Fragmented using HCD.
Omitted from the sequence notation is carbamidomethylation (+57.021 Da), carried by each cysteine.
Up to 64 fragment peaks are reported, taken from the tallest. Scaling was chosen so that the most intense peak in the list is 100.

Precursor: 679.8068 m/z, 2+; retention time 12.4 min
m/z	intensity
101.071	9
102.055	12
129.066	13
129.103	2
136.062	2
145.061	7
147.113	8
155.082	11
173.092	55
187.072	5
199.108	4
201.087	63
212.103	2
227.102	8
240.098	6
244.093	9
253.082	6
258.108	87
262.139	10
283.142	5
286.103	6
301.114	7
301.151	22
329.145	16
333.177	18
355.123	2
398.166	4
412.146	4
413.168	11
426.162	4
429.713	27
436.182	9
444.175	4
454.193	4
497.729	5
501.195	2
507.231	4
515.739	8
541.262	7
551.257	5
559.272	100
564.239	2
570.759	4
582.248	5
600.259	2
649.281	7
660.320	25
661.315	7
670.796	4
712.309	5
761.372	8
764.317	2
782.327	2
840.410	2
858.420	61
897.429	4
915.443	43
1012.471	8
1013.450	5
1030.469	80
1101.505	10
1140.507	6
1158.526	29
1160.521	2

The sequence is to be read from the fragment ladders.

The 2+ precursor ion, m/z 679.8068, has neutral mass 1357.599 Da.

y series, C-terminal residue first, counted from water plus a proton (19.018):
y1 147.113: +128.095 = K
y2 262.139: +115.026 = D
y3 333.177: +71.038 = A
y5 559.272: +226.095 = possibly E + P
y6 660.320: +101.048 = T
y7 761.372: +101.052 = T
y8 858.420: +97.048 = P
y9 915.443: +57.023 = G
y10 1030.469: +115.026 = perhaps D
y11 1101.505: +71.036 = A
y12 1158.526: +57.021 = G
How far from the last y ion to MH+? 200.08 = possibly A + E

b fragments, read from the N-terminus, starting with one proton (1.007):
b2 201.087: +200.080 = possibly A + E
b3 258.108: +57.021 = G
b4 329.145: +71.037 = A
b5 444.175: +115.030 = perhaps D
b6 501.195: +57.020 = G

These steps get as far as [200.080]GA[115.030]GPTT[226.095]ADK, leaving the gaps open.

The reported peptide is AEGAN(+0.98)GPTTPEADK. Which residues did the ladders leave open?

- AE: calculated 200.080, observed 200.080
- N(+0.98): calculated 115.027, observed 115.030
- PE: calculated 226.095, observed 226.095
The whole peptide comes to 1357.600 Da, against 1357.599 measured.

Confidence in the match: confident, 99%
Marked peaks: [(101.071, "int GA-CO"), (102.055, "immonium E"), (129.066, "int GA"), (129.103, "y1-H2O"), (147.113, "y1"), (155.082, "int GP"), (173.092, "a2"), (187.072, "int EG"), (199.108, "int PT"), (201.087, "b2"), (227.102, "int PE"), (240.098, "b3-H2O"), (244.093, "int GAN(+0.98)"), (258.108, "b3"), (262.139, "y2"), (301.114, "int GAN(+0.98)G"), (301.151, "a4"), (329.145, "b4"), (333.177, "y3"), (413.168, "int PEAD"), (426.162, "b5-H2O"), (429.713, "y8²⁺"), (444.175, "b5"), (501.195, "b6"), (515.739, "y10²⁺"), (541.262, "y5-H2O"), (551.257, "y11²⁺"), (559.272, "y5"), (570.759, "y12-H2O²⁺"), (660.320, "y6"), (670.796, "parent-H2O²⁺"), (761.372, "y7"), (782.327, "b9-H2O"), (840.410, "y8-H2O"), (858.420, "y8"), (897.429, "y9-H2O"), (915.443, "y9"), (1013.450, "y10-NH3"), (1030.469, "y10"), (1101.505, "y11"), (1140.507, "y12-H2O"), (1158.526, "y12")]